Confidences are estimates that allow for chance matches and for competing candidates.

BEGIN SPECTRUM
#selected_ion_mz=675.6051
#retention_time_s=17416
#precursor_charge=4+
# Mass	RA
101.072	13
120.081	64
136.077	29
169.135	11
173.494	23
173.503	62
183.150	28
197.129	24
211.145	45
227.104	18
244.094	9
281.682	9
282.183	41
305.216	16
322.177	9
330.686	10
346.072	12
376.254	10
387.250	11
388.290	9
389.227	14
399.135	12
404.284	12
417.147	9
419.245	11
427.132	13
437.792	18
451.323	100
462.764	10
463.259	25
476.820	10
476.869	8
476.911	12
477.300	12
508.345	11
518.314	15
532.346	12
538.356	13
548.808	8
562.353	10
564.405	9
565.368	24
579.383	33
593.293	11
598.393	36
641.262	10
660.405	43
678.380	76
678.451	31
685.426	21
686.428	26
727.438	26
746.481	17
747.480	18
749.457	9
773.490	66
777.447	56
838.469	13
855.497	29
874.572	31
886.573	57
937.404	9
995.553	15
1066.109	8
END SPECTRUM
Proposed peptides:
#1 [TMTpro]-ATSNVFAMFDQSQIQEFK[TMTpro] - 99%
Mods: a TMTpro tag on the N-terminus and a TMTpro tag on K18; Elemental formula: C109[13C]14H189N25[15N]4O36S; Precursor mass error: -0.3 ppm; Explained intensity: 33%; Bond coverage: 9 of 17; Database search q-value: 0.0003; Precursor neutral mass: 2698.391 Da; Stretches of unproven order: S3-N4, F6-A7, M8-I14
Fragment ions: 451.32 (y1); 598.39 (y2); 727.44 (y3); 855.50 (y4); 376.25 (b1); 477.30 (b2); 678.38 (b4); 777.45 (b5); 995.55 (b7); 838.47 (y4-NH3); 419.25 (y4-H2O 2+); 749.46 (a5); 101.07 (imm. Q); 120.08 (imm. F); 305.22 (tag ion)

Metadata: Species: Mus musculus. The digestion used trypsin. Mass spectrometer: Orbitrap Fusion. Fragmentation method: HCD.